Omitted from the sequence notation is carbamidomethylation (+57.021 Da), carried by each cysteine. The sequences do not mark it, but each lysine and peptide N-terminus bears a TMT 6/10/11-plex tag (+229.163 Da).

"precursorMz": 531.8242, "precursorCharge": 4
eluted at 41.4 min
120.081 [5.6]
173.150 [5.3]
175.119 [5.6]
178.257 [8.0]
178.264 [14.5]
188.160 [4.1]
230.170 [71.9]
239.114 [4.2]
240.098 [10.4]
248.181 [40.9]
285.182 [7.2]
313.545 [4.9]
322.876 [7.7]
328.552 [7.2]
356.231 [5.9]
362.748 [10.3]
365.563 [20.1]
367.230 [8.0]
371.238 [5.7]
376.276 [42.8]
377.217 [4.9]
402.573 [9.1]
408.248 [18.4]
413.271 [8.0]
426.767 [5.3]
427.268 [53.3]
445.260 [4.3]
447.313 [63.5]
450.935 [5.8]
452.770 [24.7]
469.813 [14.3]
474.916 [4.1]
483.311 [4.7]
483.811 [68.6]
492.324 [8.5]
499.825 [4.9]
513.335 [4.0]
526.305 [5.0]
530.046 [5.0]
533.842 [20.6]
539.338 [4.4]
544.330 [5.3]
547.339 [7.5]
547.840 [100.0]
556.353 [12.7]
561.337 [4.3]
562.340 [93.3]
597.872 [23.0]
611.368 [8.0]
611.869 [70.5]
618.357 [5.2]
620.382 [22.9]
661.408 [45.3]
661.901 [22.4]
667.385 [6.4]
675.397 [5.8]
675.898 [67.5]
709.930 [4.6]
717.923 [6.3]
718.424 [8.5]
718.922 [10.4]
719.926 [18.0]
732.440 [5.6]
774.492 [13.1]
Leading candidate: HKELQQQLVDAK, secure, 99%
Elemental formula: C86[13C]12H165N22[15N]3O26 | Theoretical neutral mass: 2123.2671 Da | Share of listed intensity explained: 65% | Bonds covered: 11 of 11
Annotation: 230.170: tag ion, 285.182: b3+++, 322.876: b4+++, 362.748: b2++, 365.563: b5+++, 367.230: b1, 376.276: y1, 408.248: b6+++, 427.268: b3++, 447.313: y2, 450.935: b7+++, 483.811: b4++, 544.330: y3-H2O, 547.840: b5++, 562.340: y3, 611.869: b6++, 661.408: y4, 667.385: b7-NH3++, 675.898: b7++, 732.440: b8++, 774.492: y5

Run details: Organism(s): Cricetulus griseus. RIPA lysis, DTT/iodoacetamide, SP3 cleanup, on-bead trypsin digestion, TMT10plex labelling, pooling, basic reversed-phase fractionation into 24 fractions; nanoLC C18 90 min gradient, Orbitrap Fusion Lumos, data-dependent top-15 HCD MS2. Recorded for this sample: tmt channels: CHO-K1-IgG cells, CHL-YN-IgG cells, lung tissue (triplicates); fraction: 12. Digestion protease: trypsin. Recorded with HCD fragmentation (instrument: Orbitrap Fusion Lumos).